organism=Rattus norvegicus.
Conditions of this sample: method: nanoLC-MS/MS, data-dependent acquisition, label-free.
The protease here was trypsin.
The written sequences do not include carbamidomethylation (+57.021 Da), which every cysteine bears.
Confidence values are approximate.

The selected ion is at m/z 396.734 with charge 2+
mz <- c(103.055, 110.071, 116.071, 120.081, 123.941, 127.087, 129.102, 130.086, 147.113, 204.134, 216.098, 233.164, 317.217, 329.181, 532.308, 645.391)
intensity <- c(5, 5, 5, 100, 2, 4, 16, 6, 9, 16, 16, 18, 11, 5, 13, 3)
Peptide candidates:
- FLTNLGK | very high, 99%
Share of listed intensity explained: 91%
Source protein: Fatty acid synthase (Fasn, P12785)
Location: 796-802
Observed mass: 791.453 Da
Specificity: one end was not made by the enzyme
Residues the ladder does not order: T3-N4
Matched peaks: y1 at 147.113; y2 at 204.134; y3 at 317.217; y5 at 532.308; y6 at 645.391; y1-H2O at 129.102; y1-NH3 at 130.086; a2 at 233.164; internal TN at 216.098; internal LTN at 329.181; F immonium at 120.081